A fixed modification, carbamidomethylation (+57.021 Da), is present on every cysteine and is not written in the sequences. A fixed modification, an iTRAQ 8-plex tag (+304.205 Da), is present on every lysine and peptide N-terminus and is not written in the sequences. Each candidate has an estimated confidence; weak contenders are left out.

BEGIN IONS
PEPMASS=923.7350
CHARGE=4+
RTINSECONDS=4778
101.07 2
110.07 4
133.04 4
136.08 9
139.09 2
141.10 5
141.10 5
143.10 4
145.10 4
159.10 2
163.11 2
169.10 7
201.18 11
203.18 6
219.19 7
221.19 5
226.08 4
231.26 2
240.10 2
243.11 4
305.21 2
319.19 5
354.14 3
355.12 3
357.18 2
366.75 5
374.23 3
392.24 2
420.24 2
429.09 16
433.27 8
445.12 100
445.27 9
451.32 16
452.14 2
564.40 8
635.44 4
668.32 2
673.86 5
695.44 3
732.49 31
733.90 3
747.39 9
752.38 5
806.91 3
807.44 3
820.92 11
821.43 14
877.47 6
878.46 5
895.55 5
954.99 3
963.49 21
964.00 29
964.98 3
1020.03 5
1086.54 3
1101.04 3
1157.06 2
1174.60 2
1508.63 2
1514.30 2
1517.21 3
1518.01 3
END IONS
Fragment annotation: 451.32 is y1 +K; 564.40 is y2 +L; 635.44 is y3 +A; 732.49 is y4 +P; 366.75 is y4++; 895.55 is y5 +Y; 433.27 is b1 +Q; 752.38 is b4 +GFD; 963.49 is b6 +NP; 673.86 is b9++ +RVQ; 747.39 is b10++ +F; 820.92 is b11++ +F; 877.47 is b12++ +I; 1020.03 is b15++ +GDL; 1157.06 is b17++ +CN; 954.99 is b14-NH3++; 357.18 is internal QDL; 101.07 is Imm-Q; 133.04 is Imm-C(cam); 136.08 is Imm-Y; 305.21 is cleaved tag; 821.43 is b11++ 13C
Putative peptide: QGFDNPRVQFFIGDLCNQQDLYPALK [0.99]
Modifications: only the fixed ones; Theoretical neutral mass: 3690.9078 Da; Precursor error: +0.8 ppm; Share of listed intensity explained: 38%; Bond coverage: 14 of 25; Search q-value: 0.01; Protein match: Sterol-4-alpha-carboxylate 3-dehydrogenase, decarboxylating (Nsdhl, Q5PPL3); Location: 60-85; Order not fixed by the main ion series: G2-D4, N5-P6, R7-Q9, G13-L15, C16-N17, Q18-L21

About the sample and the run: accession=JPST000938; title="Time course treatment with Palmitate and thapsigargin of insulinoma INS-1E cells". Source organism: Rattus rattus. Digestion was done with trypsin. Instrument: LTQ Orbitrap Velos (fragmentation by HCD).